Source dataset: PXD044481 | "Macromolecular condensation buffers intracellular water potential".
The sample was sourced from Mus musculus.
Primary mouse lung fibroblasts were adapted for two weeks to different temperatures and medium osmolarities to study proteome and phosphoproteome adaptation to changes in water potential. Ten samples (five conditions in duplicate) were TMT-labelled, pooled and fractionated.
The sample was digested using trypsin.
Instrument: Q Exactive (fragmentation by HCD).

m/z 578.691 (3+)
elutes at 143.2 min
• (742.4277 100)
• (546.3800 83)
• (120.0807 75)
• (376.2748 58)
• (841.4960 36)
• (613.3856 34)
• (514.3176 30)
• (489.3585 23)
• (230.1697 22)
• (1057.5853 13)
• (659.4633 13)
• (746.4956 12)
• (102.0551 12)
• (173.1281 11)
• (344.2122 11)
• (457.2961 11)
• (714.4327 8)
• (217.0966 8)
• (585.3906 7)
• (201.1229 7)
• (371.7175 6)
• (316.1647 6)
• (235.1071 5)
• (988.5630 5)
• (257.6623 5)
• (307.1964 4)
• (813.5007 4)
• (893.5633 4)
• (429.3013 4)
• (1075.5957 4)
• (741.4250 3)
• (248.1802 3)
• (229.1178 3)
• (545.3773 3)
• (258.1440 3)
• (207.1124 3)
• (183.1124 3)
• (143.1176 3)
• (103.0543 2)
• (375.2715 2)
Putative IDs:
#1 (tmt)-NIGVEVFSLGIK(tmt) | near certain
Mods: a TMT 6/10/11-plex tag on the N-terminus and a TMT 6/10/11-plex tag on K12
Calculated mass: 1733.0493 Da
From protein: Collagen alpha-1(XII) chain (Col12a1, Q60847)
Location: 266-277
Taxon: Mus musculus
Assignments:
| m/z | ion |
|---|---|
| 742.4277 | b5 |
| 546.3800 | y3 |
| 120.0807 | F immonium |
| 376.2748 | y1 |
| 841.4960 | b6 |
| 613.3856 | b4 |
| 514.3176 | b3 |
| 489.3585 | y2 |
| 230.1697 | cleaved tag |
| 1057.5853 | b8-H2O |
| 659.4633 | y4 |
| 746.4956 | y5 |
| 102.0551 | E immonium |
| 173.1281 | int SL-CO |
| 344.2122 | b1 |
| 457.2961 | b2 |
| 714.4327 | a5 |
| 217.0966 | int FS-H2O |
| 585.3906 | a4 |
| 201.1229 | int SL |
| 235.1071 | int FS |
| 988.5630 | b7 |
| 813.5007 | a6 |
| 893.5633 | y6 |
| 429.3013 | a2 |
| 1075.5957 | b8 |
| 229.1178 | int VE |
| 258.1440 | int SLG |
| 207.1124 | int FS-CO |
| 183.1124 | int SL-H2O |